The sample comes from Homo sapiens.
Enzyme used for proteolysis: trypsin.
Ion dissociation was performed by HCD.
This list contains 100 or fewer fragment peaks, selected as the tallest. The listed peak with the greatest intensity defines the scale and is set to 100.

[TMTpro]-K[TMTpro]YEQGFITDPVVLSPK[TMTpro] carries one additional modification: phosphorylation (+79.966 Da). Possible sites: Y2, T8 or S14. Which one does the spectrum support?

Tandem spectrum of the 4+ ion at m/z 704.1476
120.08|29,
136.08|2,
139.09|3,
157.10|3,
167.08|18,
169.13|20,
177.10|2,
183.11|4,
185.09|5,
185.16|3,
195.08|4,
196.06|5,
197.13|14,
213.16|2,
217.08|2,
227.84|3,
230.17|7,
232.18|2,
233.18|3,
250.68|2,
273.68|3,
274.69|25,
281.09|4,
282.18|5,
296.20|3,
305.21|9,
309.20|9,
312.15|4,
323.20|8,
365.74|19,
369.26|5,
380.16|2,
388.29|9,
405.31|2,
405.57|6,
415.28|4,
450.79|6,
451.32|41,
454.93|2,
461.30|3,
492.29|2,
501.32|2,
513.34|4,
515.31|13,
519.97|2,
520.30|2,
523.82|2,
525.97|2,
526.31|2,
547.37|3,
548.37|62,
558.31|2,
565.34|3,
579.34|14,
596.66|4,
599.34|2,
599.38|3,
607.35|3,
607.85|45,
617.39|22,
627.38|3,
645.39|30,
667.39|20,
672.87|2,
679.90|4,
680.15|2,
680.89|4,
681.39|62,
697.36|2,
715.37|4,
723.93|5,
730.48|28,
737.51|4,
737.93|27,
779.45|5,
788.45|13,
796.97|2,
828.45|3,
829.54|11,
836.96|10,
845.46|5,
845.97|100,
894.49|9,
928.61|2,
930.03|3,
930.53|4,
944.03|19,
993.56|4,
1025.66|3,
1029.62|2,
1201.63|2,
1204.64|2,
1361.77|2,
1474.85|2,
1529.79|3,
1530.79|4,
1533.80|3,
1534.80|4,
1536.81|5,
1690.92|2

b8++ at 788.45, b9++ at 845.97 and b11++ at 944.03 will fit S14 but will not fit T8. Ion evidence (b5++ at 607.85, b6++ at 681.39 and b9++ at 845.97) fits S14, not Y2. It sits on S14: [TMTpro]-K[TMTpro]YEQGFITDPVVLS[Phospho]PK[TMTpro].

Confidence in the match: 0.99
Identified fragments: 120.08 [immonium F], 136.08 [immonium Y], 169.13 [internal PV-CO], 185.16 [internal VL-CO], 197.13 [internal PV], 213.16 [internal VL], 217.08 [internal TD], 274.69 [y2++], 281.09 [internal LS[Phospho]], 296.20 [internal PVV], 305.21 [whole tag], 309.20 [y3-H3PO4++], 312.15 [internal DPV], 365.74 [y4-H3PO4++], 369.26 [b1++], 380.16 [internal VLS[Phospho]], 415.28 [y5-H3PO4++], 450.79 [b2++], 451.32 [y1], 513.34 [y7-H3PO4++], 515.31 [b3++], 548.37 [y2], 579.34 [b4++], 599.34 [b5-NH3++], 607.85 [b5++], 617.39 [y3-H3PO4], 672.87 [b6-NH3++], 681.39 [b6++], 697.36 [y3-H2O], 715.37 [y3], 730.48 [y4-H3PO4], 737.51 [b1], 737.93 [b7++], 779.45 [b8-H2O++], 788.45 [b8++], 828.45 [y4], 829.54 [y5-H3PO4], 836.96 [b9-H2O++], 845.97 [b9++], 894.49 [b10++], 928.61 [y6-H3PO4], 944.03 [b11++], 993.56 [b12++], 1025.66 [y7-H3PO4], 1029.62 [b3], 1361.77 [b6], 1474.85 [b7], 1690.92 [b9]